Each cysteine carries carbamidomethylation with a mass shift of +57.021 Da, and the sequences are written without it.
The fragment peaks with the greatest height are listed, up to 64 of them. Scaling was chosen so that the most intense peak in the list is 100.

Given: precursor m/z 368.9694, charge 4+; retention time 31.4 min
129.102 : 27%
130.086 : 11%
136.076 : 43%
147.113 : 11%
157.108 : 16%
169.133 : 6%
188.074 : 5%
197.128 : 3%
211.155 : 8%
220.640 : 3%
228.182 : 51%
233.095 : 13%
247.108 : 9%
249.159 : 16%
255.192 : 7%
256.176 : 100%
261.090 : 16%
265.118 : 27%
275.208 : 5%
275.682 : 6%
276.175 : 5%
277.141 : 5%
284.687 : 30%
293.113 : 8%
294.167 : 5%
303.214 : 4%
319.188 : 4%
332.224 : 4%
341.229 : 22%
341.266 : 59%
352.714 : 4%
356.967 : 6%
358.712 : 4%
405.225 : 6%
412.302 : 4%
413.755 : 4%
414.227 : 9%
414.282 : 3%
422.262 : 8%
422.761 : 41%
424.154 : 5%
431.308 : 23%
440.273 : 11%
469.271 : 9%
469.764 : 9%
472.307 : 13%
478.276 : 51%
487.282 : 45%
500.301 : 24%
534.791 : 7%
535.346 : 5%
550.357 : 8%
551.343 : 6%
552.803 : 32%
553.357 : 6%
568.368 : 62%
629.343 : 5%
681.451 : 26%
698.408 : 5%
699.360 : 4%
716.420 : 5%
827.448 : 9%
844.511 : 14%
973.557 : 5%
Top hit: RVLMEYIHRKK [almost certain, 99%]
Monoisotopic mass: 1471.8446 Da | Bonds covered: 9 of 10 | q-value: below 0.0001 | Organism: Trichoplusia ni | Measured neutral mass: 1471.848 Da | Order not shown by the fragments: R1-V2
Fragment ions: {"b2": 256.176, "y4": 568.368, "a3": 341.266, "a2": 228.182, "y7-18^2+": 478.276, "y7^2+": 487.282, "Y immonium": 136.076, "y6^2+": 422.761, "y8^2+": 552.803, "y4^2+": 284.687, "int. EY-28": 265.118, "y1-18": 129.102, "y5": 681.451, "b4": 500.301, "y3": 431.308, "y5^2+": 341.229, "int. ME": 261.090, "y6": 844.511, "a4": 472.307, "int. ME-28": 233.095, "y1-17": 130.086, "y1": 147.113, "int. HRK": 422.262, "int. EY": 293.113, "y4-18": 550.357, "y4-17": 551.343, "b5": 629.343, "y4-17^2+": 276.175, "y7": 973.557, "int. HR": 294.167, "y2": 275.208, "int. MEY": 424.154, "int. IHRK": 535.346, "y3-17": 414.282}

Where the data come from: Sample from Trichoplusia ni. Recorded for this sample: strain: High Five cells; material: purified recombinant human UBR4/KCMF1/CALM1 complex with copurified insect proteins; extract: HisTrap affinity and size-exclusion purification. Digested with trypsin. Fragmentation by HCD; spectra measured on Orbitrap Exploris 480.